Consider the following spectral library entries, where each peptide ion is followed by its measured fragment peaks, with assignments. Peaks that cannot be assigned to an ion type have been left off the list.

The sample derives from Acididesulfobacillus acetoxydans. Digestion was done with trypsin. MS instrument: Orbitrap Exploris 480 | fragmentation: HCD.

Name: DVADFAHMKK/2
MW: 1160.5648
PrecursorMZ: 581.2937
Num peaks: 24
110.071 9 Imm-H
120.082 5 Imm-F
129.103 75 y1-H2O
130.088 6 y1-NH3
147.114 14 y1
187.109 100 a2
215.104 36 b2
275.212 5 y2
286.143 6 b3
381.218 6 y6^2
397.205 4 HMK internal
406.254 5 y3
474.244 28 y8^2
523.781 10 y9^2
525.303 4 y4-H2O
543.314 10 y4
572.300 24 prec-H2O^2
614.349 11 y5
756.353 5 b7
761.419 24 y6
876.445 23 y7
887.380 4 b8
929.477 4 y8-H2O
947.483 61 y8
Probability: 99%